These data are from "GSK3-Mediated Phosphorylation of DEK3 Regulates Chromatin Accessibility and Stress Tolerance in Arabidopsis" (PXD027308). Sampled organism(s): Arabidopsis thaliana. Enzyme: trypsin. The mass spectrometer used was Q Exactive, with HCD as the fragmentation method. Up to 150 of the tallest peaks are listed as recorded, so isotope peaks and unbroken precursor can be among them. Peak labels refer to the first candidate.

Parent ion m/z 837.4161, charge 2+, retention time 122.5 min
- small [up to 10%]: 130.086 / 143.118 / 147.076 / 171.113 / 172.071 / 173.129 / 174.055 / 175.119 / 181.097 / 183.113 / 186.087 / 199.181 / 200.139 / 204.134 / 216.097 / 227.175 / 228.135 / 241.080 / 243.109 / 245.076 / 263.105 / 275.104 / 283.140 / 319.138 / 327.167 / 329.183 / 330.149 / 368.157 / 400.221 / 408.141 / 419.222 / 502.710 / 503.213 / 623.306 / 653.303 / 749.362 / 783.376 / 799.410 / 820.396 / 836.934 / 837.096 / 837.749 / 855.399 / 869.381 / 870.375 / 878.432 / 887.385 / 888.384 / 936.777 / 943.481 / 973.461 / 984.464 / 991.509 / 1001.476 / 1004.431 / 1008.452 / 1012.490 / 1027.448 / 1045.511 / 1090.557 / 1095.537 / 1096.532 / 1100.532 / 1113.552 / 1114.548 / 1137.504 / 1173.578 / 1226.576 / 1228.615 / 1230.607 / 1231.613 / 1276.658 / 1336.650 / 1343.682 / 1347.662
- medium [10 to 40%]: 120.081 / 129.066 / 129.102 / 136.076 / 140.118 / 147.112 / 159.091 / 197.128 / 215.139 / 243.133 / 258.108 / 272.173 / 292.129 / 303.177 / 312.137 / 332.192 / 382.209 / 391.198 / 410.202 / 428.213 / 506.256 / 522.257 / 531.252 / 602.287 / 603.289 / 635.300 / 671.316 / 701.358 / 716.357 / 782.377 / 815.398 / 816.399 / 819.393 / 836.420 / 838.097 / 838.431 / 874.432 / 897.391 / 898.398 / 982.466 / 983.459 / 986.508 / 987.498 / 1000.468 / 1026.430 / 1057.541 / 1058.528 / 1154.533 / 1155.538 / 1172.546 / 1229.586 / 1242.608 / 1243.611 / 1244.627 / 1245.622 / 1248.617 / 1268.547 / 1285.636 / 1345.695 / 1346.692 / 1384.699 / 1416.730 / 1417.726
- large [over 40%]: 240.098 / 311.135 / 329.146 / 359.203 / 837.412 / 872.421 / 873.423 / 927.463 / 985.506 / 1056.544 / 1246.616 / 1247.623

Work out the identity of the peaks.
129.07 internal-AG, 143.12 internal-AV-CO, 159.09 imm W, 171.11 internal-AV, 172.07 internal-GN, 175.12 y(1), 228.14 internal-VAG, 240.10 b(2)-H2O, 241.08 b(2)-NH3, 258.11 b(2), 272.17 y(2), 311.14 b(3)-H2O, 312.14 b(3)-H2O isotope, 329.15 b(3), 330.15 b(3) isotope, 359.20 y(3), 400.22 a(4), 410.20 b(4)-H2O, 428.21 b(4), 531.25 y(5), 602.29 y(6), 603.29 y(6) isotope, 671.32 b(6)-H2O, 701.36 y(7), 815.40 y(8), 816.40 y(8) isotope, 837.41 precursor^2+, 855.40 y(9)-NH3, 872.42 y(9), 873.42 y(9) isotope, 874.43 y(9) 2nd isotope, 985.51 y(10), 986.51 y(10) isotope, 1056.54 y(11), 1057.54 y(11) isotope, 1228.62 y(12)-H2O, 1229.59 y(12)-NH3, 1246.62 y(12), 1247.62 y(12) isotope, 1248.62 y(12) 2nd isotope, 1345.70 y(13), 1346.69 y(13) isotope, 1416.73 y(14), 1417.73 y(14) isotope

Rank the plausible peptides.
EQAVW[Trp->Kynurenin]ALGNVAGDSPR [high, 90%]

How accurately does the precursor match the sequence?
The calculated m/z is 837.4157, so the error is +0.4 ppm.

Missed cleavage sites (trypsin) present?
There are none.